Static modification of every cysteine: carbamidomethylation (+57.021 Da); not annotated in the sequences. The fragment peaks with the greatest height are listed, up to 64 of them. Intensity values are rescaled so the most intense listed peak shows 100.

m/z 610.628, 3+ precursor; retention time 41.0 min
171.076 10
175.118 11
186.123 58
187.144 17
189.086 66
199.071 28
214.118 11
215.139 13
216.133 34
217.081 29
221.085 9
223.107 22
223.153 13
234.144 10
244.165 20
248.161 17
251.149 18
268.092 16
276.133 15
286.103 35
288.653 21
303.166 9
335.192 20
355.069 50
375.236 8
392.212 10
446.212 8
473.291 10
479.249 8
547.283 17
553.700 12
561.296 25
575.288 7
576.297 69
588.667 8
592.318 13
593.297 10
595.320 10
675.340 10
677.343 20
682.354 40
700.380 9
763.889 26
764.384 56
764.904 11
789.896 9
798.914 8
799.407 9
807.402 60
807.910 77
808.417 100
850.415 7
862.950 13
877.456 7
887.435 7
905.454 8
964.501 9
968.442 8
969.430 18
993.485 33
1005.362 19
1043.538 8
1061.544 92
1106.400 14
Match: DTSYSSKPSLSTPSSASK 0.99
PTMs: none | Monoisotopic mass: 1828.8691 Da | Cleavages seen: 13 of 17 | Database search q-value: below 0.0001 | Observed mass: 1828.862 Da | Order not fixed by the main ion series: D1-T2, S15-A16, S17-K18
Explained peaks:
171.076 10 unknown
175.118 11 unknown
186.123 58 unknown
187.144 17 unknown
189.086 66 a2
199.071 28 b2-H2O
214.118 11 unknown
215.139 13 unknown
216.133 34 y2-H2O
217.081 29 b2
221.085 9 unknown
223.107 22 unknown
223.153 13 unknown
234.144 10 y2
244.165 20 unknown
248.161 17 unknown
251.149 18 unknown
268.092 16 unknown
276.133 15 unknown
286.103 35 b3-H2O
288.653 21 y6^2
303.166 9 internal-SSK
335.192 20 unknown
355.069 50 unknown
375.236 8 unknown
392.212 10 y4
446.212 8 unknown
473.291 10 unknown
479.249 8 y5
547.283 17 unknown
553.700 12 unknown
561.296 25 unknown
575.288 7 unknown
576.297 69 y6
588.667 8 unknown
592.318 13 unknown
593.297 10 unknown
595.320 10 y12^2
675.340 10 unknown
677.343 20 y7
682.354 40 y14^2
700.380 9 unknown
763.889 26 y15^2
764.384 56 y8
764.904 11 unknown
789.896 9 unknown
798.914 8 unknown
799.407 9 unknown
807.402 60 y16^2
807.910 77 y16^2 13C
808.417 100 y16^2 13C2
850.415 7 unknown
862.950 13 unknown
877.456 7 y9
887.435 7 unknown
905.454 8 unknown
964.501 9 y10
968.442 8 unknown
969.430 18 unknown
993.485 33 unknown
1005.362 19 unknown
1043.538 8 y11-H2O
1061.544 92 y11
1106.400 14 unknown

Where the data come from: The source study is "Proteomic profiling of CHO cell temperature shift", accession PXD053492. The sample analysed here came from Cricetulus griseus. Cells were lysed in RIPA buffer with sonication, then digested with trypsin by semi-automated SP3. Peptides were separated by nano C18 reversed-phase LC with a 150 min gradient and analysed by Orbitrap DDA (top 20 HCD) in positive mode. The sample: strain: CHO-K1 (monoclonal antibody producing); material: cells; medium: SFM-II; treatment: temperature shift to 31 °C. The digestion used trypsin. The instrument was Orbitrap Eclipse, and the fragmentation method was HCD.